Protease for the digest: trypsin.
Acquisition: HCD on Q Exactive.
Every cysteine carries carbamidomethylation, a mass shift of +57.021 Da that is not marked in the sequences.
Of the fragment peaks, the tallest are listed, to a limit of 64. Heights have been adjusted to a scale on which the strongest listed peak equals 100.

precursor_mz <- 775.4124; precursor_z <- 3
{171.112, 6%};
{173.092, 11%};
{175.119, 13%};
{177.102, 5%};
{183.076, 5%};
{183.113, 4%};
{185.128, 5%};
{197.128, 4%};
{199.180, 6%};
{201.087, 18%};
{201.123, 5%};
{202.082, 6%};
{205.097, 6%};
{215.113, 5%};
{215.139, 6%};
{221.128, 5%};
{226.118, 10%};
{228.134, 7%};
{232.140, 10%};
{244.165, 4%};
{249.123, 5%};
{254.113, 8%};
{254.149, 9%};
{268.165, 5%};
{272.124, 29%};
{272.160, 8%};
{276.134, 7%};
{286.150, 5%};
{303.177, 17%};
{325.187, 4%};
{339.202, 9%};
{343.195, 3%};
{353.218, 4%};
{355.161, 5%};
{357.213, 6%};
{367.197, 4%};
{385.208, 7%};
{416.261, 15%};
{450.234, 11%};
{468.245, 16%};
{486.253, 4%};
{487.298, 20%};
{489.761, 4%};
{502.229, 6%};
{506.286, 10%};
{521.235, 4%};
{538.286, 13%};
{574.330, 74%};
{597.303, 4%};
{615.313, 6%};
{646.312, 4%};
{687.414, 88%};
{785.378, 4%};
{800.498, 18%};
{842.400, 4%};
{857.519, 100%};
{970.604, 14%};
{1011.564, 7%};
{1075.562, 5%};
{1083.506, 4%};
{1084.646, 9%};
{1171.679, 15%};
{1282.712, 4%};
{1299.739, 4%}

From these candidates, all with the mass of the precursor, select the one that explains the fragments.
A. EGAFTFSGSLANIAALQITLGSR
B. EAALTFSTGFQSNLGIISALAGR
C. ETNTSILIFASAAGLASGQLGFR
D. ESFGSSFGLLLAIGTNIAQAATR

EAALTFSTGFQSNLGIISALAGR, listed as B. Matches (b and y ions) = 1 for A, 17 for B, 2 for C and 2 for D.

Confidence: near certain
Peak labels: internal-LG 171.11, a2 173.09, y1 175.12, internal-GF-CO 177.10, b2-H2O 183.08, internal-IS-H2O 183.11, internal-AL 185.13, internal-LT-H2O 197.13, b2 201.09, internal-IS 201.12, internal-SN 202.08, internal-GF 205.10, y2-NH3 215.11, internal-LT 215.14, internal-TF-CO 221.13, internal-NL 228.13, y2 232.14, internal-TF 249.12, b3-H2O 254.11, internal-ISA-H2O 254.15, b3 272.12, internal-ISA 272.16, internal-FQ 276.13, y3-NH3 286.15, y3 303.18, internal-SALA 343.20, a4 357.21, b4-H2O 367.20, b4 385.21, y4 416.26, b5-H2O 468.25, b5 486.25, y5 487.30, y6 574.33, b6-H2O 615.31, y7 687.41, y8 800.50, y9 857.52, y10 970.60, y11 1084.65, y12 1171.68, y13-NH3 1282.71, y13 1299.74